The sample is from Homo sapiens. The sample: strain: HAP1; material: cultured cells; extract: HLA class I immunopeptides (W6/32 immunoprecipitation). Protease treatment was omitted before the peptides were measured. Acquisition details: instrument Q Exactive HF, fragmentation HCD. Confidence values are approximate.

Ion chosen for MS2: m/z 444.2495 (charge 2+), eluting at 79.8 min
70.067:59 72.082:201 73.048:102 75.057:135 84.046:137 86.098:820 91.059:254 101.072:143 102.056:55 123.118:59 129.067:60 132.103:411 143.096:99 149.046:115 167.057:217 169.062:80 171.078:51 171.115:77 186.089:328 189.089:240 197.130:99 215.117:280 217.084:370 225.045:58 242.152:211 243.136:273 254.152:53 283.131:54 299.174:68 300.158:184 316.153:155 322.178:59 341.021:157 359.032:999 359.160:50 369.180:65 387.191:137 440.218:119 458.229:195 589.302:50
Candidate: SEVAAIGQL (prob. 99%)
Chemical formula: C38H66N10O14 | Precursor mass error: +9.5 ppm | Intensity explained: 58% | Cleavages seen: 5 of 8 | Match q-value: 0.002 | Source protein: F-box/LRR-repeat protein 18 (FBXL18, Q96ME1) | Measured neutral mass: 886.484 Da | Stretches of unproven order: S1-E2, I6-Q8
Assigned peaks: 132.10 [y1], 217.08 [b2], 316.15 [b3], 387.19 [b4], 458.23 [b5], 242.15 [y2-H2O], 243.14 [y2-NH3], 299.17 [y3-H2O], 300.16 [y3-NH3], 369.18 [b4-H2O], 440.22 [b5-H2O], 189.09 [a2], 171.12 [internal VA], 186.09 [internal GQ], 72.08 [imm(V)], 84.05 [imm(E-H2O)], 86.10 [imm(L/I)], 101.07 [imm(Q)], 102.06 [imm(E)]